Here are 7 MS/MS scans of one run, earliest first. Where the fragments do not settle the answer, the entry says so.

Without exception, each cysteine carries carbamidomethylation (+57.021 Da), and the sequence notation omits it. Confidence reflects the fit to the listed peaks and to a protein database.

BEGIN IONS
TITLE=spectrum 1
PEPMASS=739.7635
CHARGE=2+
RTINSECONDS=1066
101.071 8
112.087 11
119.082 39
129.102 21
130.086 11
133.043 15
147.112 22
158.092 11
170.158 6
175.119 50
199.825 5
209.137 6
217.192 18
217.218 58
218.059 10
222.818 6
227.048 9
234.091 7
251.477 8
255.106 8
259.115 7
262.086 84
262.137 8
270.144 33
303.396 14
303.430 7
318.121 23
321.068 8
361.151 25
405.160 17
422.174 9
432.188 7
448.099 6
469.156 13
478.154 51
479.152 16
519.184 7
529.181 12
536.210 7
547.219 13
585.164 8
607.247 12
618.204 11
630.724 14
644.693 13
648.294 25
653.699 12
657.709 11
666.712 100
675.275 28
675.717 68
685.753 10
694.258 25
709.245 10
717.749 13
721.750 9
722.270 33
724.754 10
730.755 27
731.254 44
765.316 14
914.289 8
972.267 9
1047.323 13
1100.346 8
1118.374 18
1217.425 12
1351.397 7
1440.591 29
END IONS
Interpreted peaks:
147.112	y1
262.137	y2
422.174	y3
536.210	y4
607.247	y5
765.316	y7
1047.323	y9
1118.374	y10
1217.425	y11
262.086	b2
361.151	b3
432.188	b4
547.219	b5
129.102	y1-18
130.086	y1-17
519.184	y4-17
914.289	y8-18
1100.346	y10-18
234.091	a2
730.755	p-18^2
731.254	p-17^2
133.043	Imm-C(cam)
Call: TCVADESAANCDK with a calcium ion in place of two protons (+37.947 Da) (unlocalised) (0.90)

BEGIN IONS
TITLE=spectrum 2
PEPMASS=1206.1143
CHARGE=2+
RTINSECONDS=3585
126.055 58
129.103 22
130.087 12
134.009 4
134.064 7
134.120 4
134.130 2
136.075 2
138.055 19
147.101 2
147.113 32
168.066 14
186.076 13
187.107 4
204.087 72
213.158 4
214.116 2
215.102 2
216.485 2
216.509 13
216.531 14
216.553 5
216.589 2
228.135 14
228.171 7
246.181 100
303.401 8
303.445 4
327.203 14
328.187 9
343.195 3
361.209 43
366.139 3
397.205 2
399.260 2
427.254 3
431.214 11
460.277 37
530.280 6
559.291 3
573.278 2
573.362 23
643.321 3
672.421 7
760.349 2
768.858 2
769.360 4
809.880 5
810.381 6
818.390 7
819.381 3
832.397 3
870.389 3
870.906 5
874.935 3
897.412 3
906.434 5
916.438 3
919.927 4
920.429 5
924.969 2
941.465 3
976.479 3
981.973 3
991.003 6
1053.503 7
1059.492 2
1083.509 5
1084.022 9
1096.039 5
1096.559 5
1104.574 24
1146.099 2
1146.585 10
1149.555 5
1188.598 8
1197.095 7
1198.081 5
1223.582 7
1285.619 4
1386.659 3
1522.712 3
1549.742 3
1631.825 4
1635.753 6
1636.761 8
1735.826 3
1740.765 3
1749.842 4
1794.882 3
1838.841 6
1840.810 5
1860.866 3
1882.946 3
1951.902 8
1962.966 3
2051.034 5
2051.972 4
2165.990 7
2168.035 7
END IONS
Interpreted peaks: no ion series assigned
Call: no reliable match

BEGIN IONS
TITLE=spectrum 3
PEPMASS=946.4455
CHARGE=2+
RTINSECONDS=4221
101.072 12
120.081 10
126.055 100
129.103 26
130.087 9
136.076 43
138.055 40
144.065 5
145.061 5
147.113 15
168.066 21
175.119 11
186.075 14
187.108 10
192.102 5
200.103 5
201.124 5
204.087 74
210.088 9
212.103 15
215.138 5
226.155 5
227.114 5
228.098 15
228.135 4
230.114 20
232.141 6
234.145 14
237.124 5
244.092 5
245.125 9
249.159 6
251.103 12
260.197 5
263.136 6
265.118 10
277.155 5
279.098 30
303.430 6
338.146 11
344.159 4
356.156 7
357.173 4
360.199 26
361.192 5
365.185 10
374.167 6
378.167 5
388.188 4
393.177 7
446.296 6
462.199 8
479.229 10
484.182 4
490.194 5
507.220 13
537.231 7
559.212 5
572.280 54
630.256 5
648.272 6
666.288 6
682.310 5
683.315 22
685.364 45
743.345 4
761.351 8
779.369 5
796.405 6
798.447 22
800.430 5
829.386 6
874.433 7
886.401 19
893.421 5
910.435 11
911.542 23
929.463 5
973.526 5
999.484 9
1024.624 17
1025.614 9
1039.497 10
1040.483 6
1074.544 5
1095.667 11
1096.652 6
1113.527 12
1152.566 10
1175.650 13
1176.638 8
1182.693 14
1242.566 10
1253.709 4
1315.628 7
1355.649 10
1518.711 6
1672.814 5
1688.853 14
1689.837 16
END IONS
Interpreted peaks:
147.113	y1
234.145	y2
365.185	y3
479.229	y4
683.315	y6
796.405	y7
1113.527	y8
1242.566	y9
1355.649	y10
1518.711	y11
145.061	b2
374.167	b4
537.231	b5
129.103	y1-18
130.087	y1-17
462.199	y4-17
666.288	y6-17
228.098	b3-18
356.156	b4-18
761.351	b7-18
393.177	internal TQY
101.072	Imm-Q
120.081	Imm-F
136.076	Imm-Y
Call: GSTQYLEN(+203.08)LGFNMSK (0.60); GSTQYLENLGFN(+203.08)MSK (0.25); something unlisted (0.15)
Positional isomers that this scan does not fully resolve.

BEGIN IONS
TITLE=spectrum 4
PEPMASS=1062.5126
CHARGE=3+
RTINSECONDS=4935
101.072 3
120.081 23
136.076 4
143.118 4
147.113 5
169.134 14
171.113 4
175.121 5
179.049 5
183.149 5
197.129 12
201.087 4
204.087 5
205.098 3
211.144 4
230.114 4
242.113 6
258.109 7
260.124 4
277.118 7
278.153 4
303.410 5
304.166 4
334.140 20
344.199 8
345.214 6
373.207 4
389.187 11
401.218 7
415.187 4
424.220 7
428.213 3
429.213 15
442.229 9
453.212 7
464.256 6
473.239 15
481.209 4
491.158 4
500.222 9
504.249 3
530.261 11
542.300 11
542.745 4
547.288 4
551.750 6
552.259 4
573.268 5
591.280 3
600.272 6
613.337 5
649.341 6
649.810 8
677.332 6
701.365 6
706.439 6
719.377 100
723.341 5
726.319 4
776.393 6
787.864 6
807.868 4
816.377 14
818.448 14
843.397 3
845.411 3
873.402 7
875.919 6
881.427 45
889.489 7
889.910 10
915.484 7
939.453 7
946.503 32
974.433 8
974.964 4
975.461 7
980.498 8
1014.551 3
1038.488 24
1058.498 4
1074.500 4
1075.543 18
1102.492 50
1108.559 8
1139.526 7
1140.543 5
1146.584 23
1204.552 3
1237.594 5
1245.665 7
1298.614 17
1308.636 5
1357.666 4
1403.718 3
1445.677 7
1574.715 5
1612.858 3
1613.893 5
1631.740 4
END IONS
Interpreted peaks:
147.113	y1
278.153	y2
464.256	y4
504.249	y9^2
415.187	b4
1204.552	b20^2
1445.677	b25-17^2
Call: EGVECEVINMRTIRPMDM(+15.99)ETIEASVMK via the M+1 peak (0.15); EGVECEVINMRTIRPM(+15.99)DMETIEASVMK via the M+1 peak (0.10); EGVECEVINM(+15.99)RTIRPMDMETIEASVMK via the M+1 peak (0.10); something unlisted (0.65)
Positional isomers that this scan does not fully resolve.

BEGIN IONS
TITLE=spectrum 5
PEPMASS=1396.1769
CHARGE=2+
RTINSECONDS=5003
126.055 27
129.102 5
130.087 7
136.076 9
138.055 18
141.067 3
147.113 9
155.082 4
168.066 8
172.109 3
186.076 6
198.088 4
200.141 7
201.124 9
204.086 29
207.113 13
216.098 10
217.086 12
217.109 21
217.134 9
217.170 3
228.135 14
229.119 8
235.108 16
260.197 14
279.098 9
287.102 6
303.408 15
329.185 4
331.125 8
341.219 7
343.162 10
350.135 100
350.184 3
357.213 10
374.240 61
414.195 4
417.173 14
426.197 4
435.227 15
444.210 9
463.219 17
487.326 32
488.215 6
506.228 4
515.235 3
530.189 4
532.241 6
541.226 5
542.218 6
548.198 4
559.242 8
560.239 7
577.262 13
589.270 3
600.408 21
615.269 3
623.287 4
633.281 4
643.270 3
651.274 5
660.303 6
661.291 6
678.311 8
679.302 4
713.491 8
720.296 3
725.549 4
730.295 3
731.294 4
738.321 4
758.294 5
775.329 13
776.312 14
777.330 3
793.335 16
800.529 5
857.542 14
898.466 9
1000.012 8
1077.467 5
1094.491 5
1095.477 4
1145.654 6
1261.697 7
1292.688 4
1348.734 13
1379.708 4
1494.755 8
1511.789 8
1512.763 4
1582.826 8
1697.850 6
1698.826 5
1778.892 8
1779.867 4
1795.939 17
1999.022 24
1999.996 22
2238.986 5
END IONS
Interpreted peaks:
147.113	y1
260.197	y2
374.240	y3
487.326	y4
600.408	y5
713.491	y6
800.529	y7
857.542	y8
1261.697	y10
1348.734	y11
1511.789	y12
1582.826	y13
1697.850	y14
1999.022	y17
1000.012	y17^2
235.108	b2
350.135	b3
463.219	b4
577.262	b5
678.311	b6
793.335	b7
1094.491	b10
129.102	y1-18
130.087	y1-17
357.213	y3-17
1494.755	y12-17
560.239	b5-17
660.303	b6-18
661.291	b6-17
775.329	b7-18
776.312	b7-17
1077.467	b10-17
207.113	a2
435.227	a4
155.082	internal PG
198.088	internal NT-18
200.141	internal LN-28
201.124	internal SL
216.098	internal NT
228.135	internal LN
229.119	internal DL
279.098	internal YD
329.185	internal LNT
331.125	internal NTD
341.219	internal LIN
343.162	internal DLN
444.210	internal DLNT
488.215	internal PGFDA
506.228	internal YDLN
651.274	internal PGFDAY
136.076	Imm-Y
Call: AYDLNTDPGFDAYSSN(+203.08)GSLLINIK (0.75); AYDLNTDPGFDAYSS(+203.08)NGSLLINIK (0.15)
Positional isomers that this scan does not fully resolve.

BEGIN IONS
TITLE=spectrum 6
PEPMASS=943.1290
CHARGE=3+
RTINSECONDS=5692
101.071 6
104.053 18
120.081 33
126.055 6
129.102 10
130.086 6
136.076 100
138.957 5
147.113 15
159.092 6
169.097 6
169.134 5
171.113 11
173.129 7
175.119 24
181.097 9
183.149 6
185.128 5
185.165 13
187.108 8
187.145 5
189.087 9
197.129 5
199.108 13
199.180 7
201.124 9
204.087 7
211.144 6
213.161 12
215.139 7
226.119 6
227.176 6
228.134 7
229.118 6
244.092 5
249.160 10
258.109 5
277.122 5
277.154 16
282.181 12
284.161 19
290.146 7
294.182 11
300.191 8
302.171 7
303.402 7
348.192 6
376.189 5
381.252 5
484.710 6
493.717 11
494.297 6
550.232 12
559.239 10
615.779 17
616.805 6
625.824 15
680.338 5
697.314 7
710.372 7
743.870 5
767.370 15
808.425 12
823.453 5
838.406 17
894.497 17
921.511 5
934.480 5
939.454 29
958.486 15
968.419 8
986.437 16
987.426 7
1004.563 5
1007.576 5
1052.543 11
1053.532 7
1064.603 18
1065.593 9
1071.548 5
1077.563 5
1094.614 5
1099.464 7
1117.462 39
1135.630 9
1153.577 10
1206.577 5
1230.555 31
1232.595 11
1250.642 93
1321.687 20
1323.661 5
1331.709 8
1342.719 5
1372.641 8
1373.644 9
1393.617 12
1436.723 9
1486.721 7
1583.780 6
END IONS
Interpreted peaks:
175.119	y1
290.146	y2
680.338	y5
767.370	y6
838.406	y7
939.454	y8
1052.543	y9
1153.577	y10
1250.642	y11
625.824	y11^2
1321.687	y12
211.144	b2
986.437	b9
1117.462	b10
1230.555	b11
1393.617	b12
968.419	b9-18
1099.464	b10-18
183.149	a2
169.097	internal AP
171.113	internal PT-28
181.097	internal PT-18
185.128	internal LA
187.145	internal TL-28
197.129	internal TL-18
199.108	internal PT
201.124	internal LD-28
215.139	internal TL
229.118	internal LD
249.160	internal IY-28
258.109	internal EQ
277.154	internal IY
282.181	internal LAP
348.192	internal YLA
101.071	Imm-Q
104.053	Imm-M
136.076	Imm-Y
Call: LPQ(+0.98)GCAEQTMIYLAPTLTASNYLDR (0.50); LPQGCAEQ(+0.98)TMIYLAPTLTASNYLDR (0.40)
Positional isomers that this scan does not fully resolve.

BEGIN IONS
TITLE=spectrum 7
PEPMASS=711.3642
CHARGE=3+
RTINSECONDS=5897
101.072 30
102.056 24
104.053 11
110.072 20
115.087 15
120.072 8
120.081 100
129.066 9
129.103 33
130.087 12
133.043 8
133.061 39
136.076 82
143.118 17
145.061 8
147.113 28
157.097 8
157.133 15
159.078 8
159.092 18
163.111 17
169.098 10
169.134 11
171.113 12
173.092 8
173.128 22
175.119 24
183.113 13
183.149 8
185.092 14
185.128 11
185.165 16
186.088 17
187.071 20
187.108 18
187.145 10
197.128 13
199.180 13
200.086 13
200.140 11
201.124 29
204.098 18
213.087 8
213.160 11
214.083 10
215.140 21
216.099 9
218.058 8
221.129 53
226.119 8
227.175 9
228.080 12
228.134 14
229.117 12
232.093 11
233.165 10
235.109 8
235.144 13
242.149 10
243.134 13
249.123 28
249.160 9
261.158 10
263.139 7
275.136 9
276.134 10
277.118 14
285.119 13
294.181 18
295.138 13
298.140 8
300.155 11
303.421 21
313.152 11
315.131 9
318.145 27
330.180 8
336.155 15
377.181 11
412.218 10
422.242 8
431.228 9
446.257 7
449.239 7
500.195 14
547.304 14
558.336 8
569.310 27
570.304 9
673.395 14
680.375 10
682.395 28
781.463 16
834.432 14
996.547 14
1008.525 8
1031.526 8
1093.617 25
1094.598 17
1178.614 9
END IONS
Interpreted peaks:
147.113	y1
294.181	y2
422.242	y3
569.310	y4
682.395	y5
781.463	y6
996.547	y8
1093.617	y9
547.304	y9^2
249.123	b2
336.155	b3
449.239	b4
129.103	y1-18
130.087	y1-17
318.145	b3-18
431.228	b4-18
221.129	a2
295.138	internal PSQ-18
313.152	internal PSQ
315.131	internal EGQ
412.218	internal PSQV
101.072	Imm-Q
102.056	Imm-E
120.081	Imm-F
Call: TFSIFEGQEPSQVIFQFK (0.99)

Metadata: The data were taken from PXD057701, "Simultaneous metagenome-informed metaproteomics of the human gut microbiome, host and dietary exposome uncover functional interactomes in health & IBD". Species in the dataset: Homo sapiens and Mus musculus. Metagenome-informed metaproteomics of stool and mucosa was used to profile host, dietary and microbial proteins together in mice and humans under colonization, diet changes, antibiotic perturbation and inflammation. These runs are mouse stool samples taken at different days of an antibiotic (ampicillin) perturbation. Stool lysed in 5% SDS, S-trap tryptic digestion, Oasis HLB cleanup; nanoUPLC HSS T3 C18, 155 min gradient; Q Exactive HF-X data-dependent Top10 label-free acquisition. For digestion, trypsin was used. The method of fragmentation was HCD.